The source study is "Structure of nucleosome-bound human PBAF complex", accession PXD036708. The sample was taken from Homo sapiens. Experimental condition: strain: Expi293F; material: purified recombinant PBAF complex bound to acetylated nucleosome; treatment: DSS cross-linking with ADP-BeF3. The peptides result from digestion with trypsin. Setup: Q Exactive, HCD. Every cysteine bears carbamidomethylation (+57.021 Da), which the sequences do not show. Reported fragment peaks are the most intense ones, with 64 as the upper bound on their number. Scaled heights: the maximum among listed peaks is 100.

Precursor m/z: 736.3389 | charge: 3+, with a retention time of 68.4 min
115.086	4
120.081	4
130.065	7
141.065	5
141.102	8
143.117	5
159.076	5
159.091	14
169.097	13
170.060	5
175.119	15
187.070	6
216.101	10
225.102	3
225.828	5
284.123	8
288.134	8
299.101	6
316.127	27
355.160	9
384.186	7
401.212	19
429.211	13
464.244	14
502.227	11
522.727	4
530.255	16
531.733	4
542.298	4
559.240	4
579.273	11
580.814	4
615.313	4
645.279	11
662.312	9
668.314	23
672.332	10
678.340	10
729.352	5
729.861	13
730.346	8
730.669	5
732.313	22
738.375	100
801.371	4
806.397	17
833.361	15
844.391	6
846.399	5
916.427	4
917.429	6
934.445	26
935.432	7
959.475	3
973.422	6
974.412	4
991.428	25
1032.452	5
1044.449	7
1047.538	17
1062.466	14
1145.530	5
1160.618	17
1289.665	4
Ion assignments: 175.119 = y1 +R, 401.212 = y3 +PE, 530.255 = y4 +E, 645.279 = y5 +D, 732.313 = y6 +S, 833.361 = y7 +T, 991.428 = y9 +GT, 1062.466 = y10 +A, 531.733 = y10^2+, 187.070 = b2 +AD, 284.123 = b3 +P, 355.160 = b4 +A, 502.227 = b5 +F, 559.240 = b6 +G, 672.332 = b7 +L, 801.371 = b8 +E, 1032.452 = b11 +SSG, 1145.530 = b12 +I, 384.186 = y3-NH3, 973.422 = y9-H2O, 974.412 = y9-NH3, 1044.449 = y10-H2O, 522.727 = y10-H2O^2+, 579.273 = y11-H2O^2+, 844.391 = y17-H2O^2+, 159.076 = a2, 730.346 = precursor-H2O^3+, 730.669 = precursor-NH3^3+, 615.313 = PAFGLE internal, 120.081 = Imm-F
Hits:
1. ADPAFGLESSGIAGTTSDEPER [99%]
Modified residues: none | Monoisotopic mass: 2206.0026 Da | Mass error: -3.5 ppm | Share of listed intensity explained: 39% | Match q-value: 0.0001 | From protein: SWI/SNF complex subunit SMARCC2 (SMARCC2, Q8TAQ2) | Position in protein: 729-750 | Organism: Homo sapiens | Stretches of unproven order: A1-D2, S9-G11, G14-T15, P20-E21